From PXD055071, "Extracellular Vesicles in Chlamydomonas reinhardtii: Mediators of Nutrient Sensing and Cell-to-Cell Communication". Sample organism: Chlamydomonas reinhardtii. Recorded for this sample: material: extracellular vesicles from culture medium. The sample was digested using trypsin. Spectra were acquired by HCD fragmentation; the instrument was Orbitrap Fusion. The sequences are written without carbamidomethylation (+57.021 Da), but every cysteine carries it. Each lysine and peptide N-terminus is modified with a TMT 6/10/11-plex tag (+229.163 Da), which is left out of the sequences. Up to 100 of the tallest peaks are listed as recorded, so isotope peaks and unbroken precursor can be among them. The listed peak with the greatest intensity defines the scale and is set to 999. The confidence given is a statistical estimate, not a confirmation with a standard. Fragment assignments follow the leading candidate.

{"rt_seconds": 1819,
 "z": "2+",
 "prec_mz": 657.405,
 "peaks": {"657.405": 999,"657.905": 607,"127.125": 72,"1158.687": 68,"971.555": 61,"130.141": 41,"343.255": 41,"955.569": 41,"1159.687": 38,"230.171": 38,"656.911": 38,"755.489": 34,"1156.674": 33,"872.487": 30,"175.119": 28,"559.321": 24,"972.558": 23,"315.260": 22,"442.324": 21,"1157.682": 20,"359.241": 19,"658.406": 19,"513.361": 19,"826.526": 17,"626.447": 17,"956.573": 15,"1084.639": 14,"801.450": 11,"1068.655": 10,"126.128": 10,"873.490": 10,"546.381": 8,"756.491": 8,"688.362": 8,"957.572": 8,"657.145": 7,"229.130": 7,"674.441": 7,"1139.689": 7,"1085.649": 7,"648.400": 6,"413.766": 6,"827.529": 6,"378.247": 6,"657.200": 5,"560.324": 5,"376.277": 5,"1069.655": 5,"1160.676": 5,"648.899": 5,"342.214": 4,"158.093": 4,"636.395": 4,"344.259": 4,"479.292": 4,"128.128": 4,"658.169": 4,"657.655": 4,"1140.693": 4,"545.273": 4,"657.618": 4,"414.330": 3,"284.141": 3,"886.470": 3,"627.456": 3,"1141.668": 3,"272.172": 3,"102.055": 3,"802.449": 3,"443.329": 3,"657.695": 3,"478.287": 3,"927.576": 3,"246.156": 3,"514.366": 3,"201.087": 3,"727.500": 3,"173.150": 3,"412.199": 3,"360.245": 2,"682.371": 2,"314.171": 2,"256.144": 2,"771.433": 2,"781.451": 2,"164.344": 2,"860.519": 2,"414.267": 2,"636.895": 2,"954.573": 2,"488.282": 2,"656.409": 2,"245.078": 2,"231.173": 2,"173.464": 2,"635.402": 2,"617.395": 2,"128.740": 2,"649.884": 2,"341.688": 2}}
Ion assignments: y1 +R (175.12), y2 +A (246.16), y3 +L (359.24), y4 +E (488.28), y5 +A (559.32), y6 +E (688.36), y7 +L (801.45), y8 +A (872.49), y9 +V (971.56), b1 +I (343.26), b2 +V (442.32), b3 +A (513.36), b4 +L (626.45), b5 +E (755.49), b6 +A (826.53), b7 +E (955.57), b8 +L (1068.66), b9 +A (1139.69), y1-NH3 (158.09), y2-NH3 (229.13), y3-NH3 (342.21), a1 (315.26), a2 (414.33), a7 (927.58), precursor-H2O(2+) (648.40), precursor(2+) (657.41), EA internal (201.09), ALE internal (314.17), Imm-E (102.06), cleaved tag (230.17), reporter ion (126.13), reporter ion (127.13), reporter ion (128.13), reporter ion (130.14), cleaved tag 13C (231.17), b1 13C (344.26), y3 13C (360.25), b2 13C (443.33), b3 13C (514.37), y5 13C (560.32), b4 13C (627.46), precursor-H2O(2+) 13C (648.90), b5 13C (756.49), y7 13C (802.45), b6 13C (827.53), y8 13C (873.49), b7 13C (956.57), b7 13C2 (957.57), y9 13C (972.56), b8 13C (1069.66), b9 13C (1140.69)
Match: IVALEAELAR
P(correct): 0.99
Modifications: only the fixed ones
Share of listed intensity explained: 64%
Bond coverage: 9 of 9
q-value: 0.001
Source protein: EF-hand domain-containing protein (CHLRE_17g718900v5, A0A2K3CQ62)
Residues: 472-481
Neutral mass: 1312.795 Da